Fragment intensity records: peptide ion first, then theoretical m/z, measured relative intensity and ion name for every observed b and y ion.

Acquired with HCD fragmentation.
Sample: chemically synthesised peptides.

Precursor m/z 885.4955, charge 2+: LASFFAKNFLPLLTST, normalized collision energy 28
120.066 | 40 <y1>
185.128 | 141 <b2>
207.098 | 163 <y2>
272.160 | 108 <b3>
308.145 | 161 <y3>
419.229 | 37 <b4>
421.229 | 105 <y4>
513.774 | 47 <b9²⁺>
566.297 | 72 <b5>
570.316 | 151 <b10²⁺>
618.842 | 363 <b11²⁺>
631.366 | 733 <y6>
637.334 | 88 <b6>
675.384 | 123 <b12²⁺>
731.926 | 40 <b13²⁺>
744.450 | 63 <y7>
765.429 | 80 <b7>
782.450 | 83 <b14²⁺>
879.472 | 68 <b8>
1026.541 | 285 <b9>
1133.656 | 25 <y10>
1139.625 | 1000 <b10>
1204.694 | 35 <y11>
1236.678 | 38 <b11>
1349.762 | 231 <b12>
1462.846 | 140 <b13>

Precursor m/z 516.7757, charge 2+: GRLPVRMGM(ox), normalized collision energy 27
166.053 | 1000 <y1>
214.130 | 167 <b2>
223.075 | 896 <y2>
327.214 | 70 <b3>
340.222 | 63 <b6²⁺>
353.672 | 63 <y6²⁺>
354.115 | 34 <y3>
405.742 | 38 <b7²⁺>
410.214 | 34 <y7²⁺>
434.253 | 130 <b8²⁺>
523.335 | 61 <b5>
706.337 | 315 <y6>
810.477 | 875 <b7>
819.422 | 191 <y7>
867.498 | 231 <b8>

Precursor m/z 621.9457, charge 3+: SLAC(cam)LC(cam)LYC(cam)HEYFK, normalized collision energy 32
147.113 | 255 <y1>
201.123 | 1000 <b2>
272.160 | 139 <b3>
294.181 | 249 <y2>
432.191 | 28 <b4>
442.192 | 22 <y6²⁺>
457.245 | 182 <y3>
523.724 | 65 <y7²⁺>
580.266 | 64 <y8²⁺>
586.287 | 144 <y4>
660.281 | 403 <y9²⁺>
704.296 | 11 <b11²⁺>
716.823 | 437 <y10²⁺>
723.346 | 208 <y5>
796.838 | 356 <y11²⁺>
832.357 | 678 <y12²⁺>
883.377 | 327 <y6>
888.899 | 11 <y13²⁺>
1046.440 | 512 <y7>
1159.524 | 333 <y8>
1319.555 | 368 <y9>
1432.639 | 135 <y10>

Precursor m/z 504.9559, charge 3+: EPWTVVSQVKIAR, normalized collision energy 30
175.119 | 89 <y1>
227.103 | 33 <b2>
244.171 | 31 <y4²⁺>
246.156 | 64 <y2>
357.735 | 46 <y6²⁺>
359.240 | 113 <y3>
401.251 | 546 <y7²⁺>
450.785 | 1000 <y8²⁺>
487.335 | 179 <y4>
500.319 | 622 <y9²⁺>
550.843 | 731 <y10²⁺>
586.404 | 172 <y5>
643.883 | 291 <y11²⁺>
714.462 | 82 <y6>
801.494 | 364 <y7>
900.562 | 212 <y8>
999.631 | 48 <y9>
1100.679 | 13 <y10>

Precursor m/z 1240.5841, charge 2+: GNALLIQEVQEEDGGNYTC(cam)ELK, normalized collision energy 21
147.113 | 168 <y1>
356.193 | 311 <b4>
469.277 | 831 <b5>
549.270 | 524 <y4>
582.361 | 792 <b6>
650.318 | 459 <y5>
839.462 | 463 <b8>
938.531 | 617 <b9>
1006.449 | 677 <y17²⁺>
1041.467 | 609 <y9>
1066.589 | 394 <b10>
1156.494 | 518 <y10>
1195.632 | 661 <b11>
1285.536 | 794 <y11>
1414.579 | 560 <y12>
1439.701 | 440 <b13>
1542.638 | 1000 <y13>
1641.706 | 567 <y14>
1770.749 | 473 <y15>
1830.850 | 390 <b17>

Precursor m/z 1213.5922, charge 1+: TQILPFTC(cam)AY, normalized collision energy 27
230.114 | 133 <b2>
343.198 | 261 <b3>
413.149 | 45 <y3>
456.282 | 90 <b4>
514.197 | 74 <y4>
553.334 | 17 <b5>
661.265 | 10 <y5>
700.403 | 28 <b6>
758.318 | 1000 <y6>
801.451 | 41 <b7>
871.402 | 205 <y7>
961.481 | 38 <b8>
984.486 | 13 <y8>
1032.518 | 53 <b9>

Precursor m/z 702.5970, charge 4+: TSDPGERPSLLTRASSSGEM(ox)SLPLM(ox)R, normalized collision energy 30
175.119 | 31 <y1>
189.087 | 105 <b2>
266.649 | 159 <y4²⁺>
304.114 | 77 <b3>
323.191 | 18 <y5²⁺>
435.238 | 23 <y3>
440.225 | 30 <y7²⁺>
532.291 | 1000 <y4>
645.375 | 50 <y5>
721.671 | 21 <b21³⁺>
732.407 | 157 <y6>
784.905 | 45 <b15²⁺>
828.421 | 24 <b16²⁺>
829.411 | 75 <b24³⁺>
835.425 | 354 <y23³⁺>
871.937 | 60 <b17²⁺>
873.767 | 97 <y24³⁺>
900.448 | 63 <b18²⁺>
902.778 | 51 <y25³⁺>
964.969 | 340 <b19²⁺>
1038.487 | 23 <b20²⁺>
1082.003 | 160 <b21²⁺>
1138.545 | 26 <b22²⁺>

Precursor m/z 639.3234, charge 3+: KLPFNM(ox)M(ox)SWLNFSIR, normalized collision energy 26
175.119 | 74 <y1>
242.186 | 238 <b2>
261.655 | 11 <y4²⁺>
288.203 | 41 <y2>
318.677 | 26 <y5²⁺>
339.239 | 10 <b3>
374.197 | 96 <b6²⁺>
375.235 | 196 <y3>
447.714 | 36 <b7²⁺>
468.259 | 25 <y7²⁺>
486.307 | 37 <b4>
491.230 | 90 <b8²⁺>
522.303 | 282 <y4>
584.270 | 126 <b9²⁺>
600.350 | 31 <b5>
636.346 | 1000 <y5>
640.812 | 72 <b10²⁺>
658.810 | 40 <y10²⁺>
697.833 | 22 <b11²⁺>
715.831 | 28 <y11²⁺>
747.386 | 49 <b6>
749.430 | 768 <y6>
771.368 | 41 <b12²⁺>
837.892 | 461 <y13²⁺>
894.421 | 96 <b7>
894.434 | 96 <y14²⁺>
935.510 | 217 <y7>
981.453 | 151 <b8>
1022.542 | 115 <y8>
1167.533 | 96 <b9>
1280.617 | 24 <b10>

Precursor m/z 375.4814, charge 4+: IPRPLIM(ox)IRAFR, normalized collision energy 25
175.119 | 13 <y1>
211.144 | 11 <b2>
322.187 | 3 <y2>
393.224 | 3 <y3>
405.226 | 9 <y6²⁺>
430.261 | 15 <y10³⁺>
461.768 | 6 <y7²⁺>
462.611 | 1000 <y11³⁺>
464.298 | 6 <b4>
566.837 | 37 <y9²⁺>
577.382 | 5 <b5>

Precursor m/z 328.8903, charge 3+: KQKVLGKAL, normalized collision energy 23
132.102 | 235 <y1>
203.139 | 83 <y2>
242.666 | 56 <b4²⁺>
251.173 | 145 <y5²⁺>
257.161 | 220 <b2>
299.208 | 179 <b5²⁺>
385.256 | 207 <b3>
388.255 | 1000 <y4>
391.766 | 93 <b7²⁺>
427.285 | 78 <b8²⁺>
428.784 | 191 <y8²⁺>
484.324 | 86 <b4>
501.340 | 663 <y5>
600.408 | 127 <y6>
654.430 | 68 <b6>

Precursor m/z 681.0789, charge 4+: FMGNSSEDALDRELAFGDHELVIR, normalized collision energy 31
175.119 | 69 <y1>
279.116 | 216 <b2>
288.203 | 19 <y2>
336.138 | 57 <b3>
383.732 | 113 <y6²⁺>
387.271 | 26 <y3>
441.246 | 27 <y7²⁺>
450.181 | 17 <b4>
469.756 | 68 <y8²⁺>
500.355 | 69 <y4>
518.951 | 19 <y13³⁺>
537.213 | 5 <b5>
543.291 | 102 <y9²⁺>
578.809 | 46 <y10²⁺>
594.988 | 10 <y15³⁺>
618.667 | 92 <y16³⁺>
629.398 | 72 <y5>
657.009 | 49 <y17³⁺>
700.024 | 59 <y18³⁺>
729.034 | 185 <y19³⁺>
758.045 | 287 <y20³⁺>
766.457 | 65 <y6>
777.923 | 62 <y13²⁺>
796.059 | 127 <y21³⁺>
815.066 | 1000 <y22³⁺>
835.436 | 35 <y14²⁺>
858.747 | 141 <y23³⁺>
881.484 | 19 <y7>
891.979 | 38 <y15²⁺>
927.497 | 54 <y16²⁺>
938.505 | 76 <y8>
985.010 | 73 <y17²⁺>
1049.532 | 65 <y18²⁺>
1085.574 | 43 <y9>
1093.048 | 70 <y19²⁺>
1136.564 | 77 <y20²⁺>
1156.611 | 34 <y10>
1193.585 | 7 <y21²⁺>
1222.096 | 10 <y22²⁺>